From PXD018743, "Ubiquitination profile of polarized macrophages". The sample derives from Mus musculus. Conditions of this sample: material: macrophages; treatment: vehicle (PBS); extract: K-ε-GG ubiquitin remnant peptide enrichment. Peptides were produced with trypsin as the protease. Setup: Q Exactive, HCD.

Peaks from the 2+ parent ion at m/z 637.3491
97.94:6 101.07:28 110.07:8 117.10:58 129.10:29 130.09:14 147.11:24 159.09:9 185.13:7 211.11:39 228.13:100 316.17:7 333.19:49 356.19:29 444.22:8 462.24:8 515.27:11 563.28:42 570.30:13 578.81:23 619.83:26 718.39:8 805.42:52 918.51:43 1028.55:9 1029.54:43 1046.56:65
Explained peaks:
- y1, 147.11
- y2, 333.19
- y3, 462.24
- y4, 563.28
- y5, 805.42
- y6, 918.51
- y7, 1046.56
- b2, 228.13
- b3, 356.19
- y1-H2O, 129.10
- y1-NH3, 130.09
- y2-NH3, 316.17
- y3-H2O, 444.22
- y7-H2O, 1028.55
- y7-NH3, 1029.54
- y7-NH3++, 515.27
- y8-H2O++, 578.81
- b2-NH3, 211.11
- immonium Q, 101.07
- immonium W, 159.09
Candidate: VQQLK[GG]TEWK, secure, 99%
Chemical formula: C57H92N16O17
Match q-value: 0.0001